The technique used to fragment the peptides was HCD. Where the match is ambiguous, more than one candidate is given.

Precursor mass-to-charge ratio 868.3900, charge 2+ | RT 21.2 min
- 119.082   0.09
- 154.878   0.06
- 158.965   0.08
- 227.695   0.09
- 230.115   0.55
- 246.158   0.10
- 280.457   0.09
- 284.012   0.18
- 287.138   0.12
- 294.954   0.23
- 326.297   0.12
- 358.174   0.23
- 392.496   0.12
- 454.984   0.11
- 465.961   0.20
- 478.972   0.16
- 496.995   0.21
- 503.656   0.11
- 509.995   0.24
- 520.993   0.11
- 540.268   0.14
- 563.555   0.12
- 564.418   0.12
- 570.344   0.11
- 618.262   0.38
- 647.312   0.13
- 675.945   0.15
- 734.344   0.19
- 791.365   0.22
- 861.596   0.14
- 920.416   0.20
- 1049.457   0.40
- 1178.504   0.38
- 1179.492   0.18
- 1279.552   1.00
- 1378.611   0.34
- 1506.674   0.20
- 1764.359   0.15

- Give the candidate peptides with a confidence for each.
  1) TQGAVTEEEGSGQSEAR [good, 90%]

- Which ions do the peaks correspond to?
  b2 = 230.115 | y2 = 246.158 | b3 = 287.138 | b4 = 358.174 | b6-H2O = 540.268 | y6 = 647.312 | y7 = 734.344 | y8 = 791.365 | y9 = 920.416 | y10 = 1049.457 | y11 = 1178.504 | y12 = 1279.552 | y13 = 1378.611 | y15 = 1506.674

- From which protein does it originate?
  Ras and Rab interactor 1 (RIN1, Q13671), residues 709 to 725.

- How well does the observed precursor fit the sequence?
  The theoretical value, m/z 868.3901, yields a relative error of -0.1 ppm.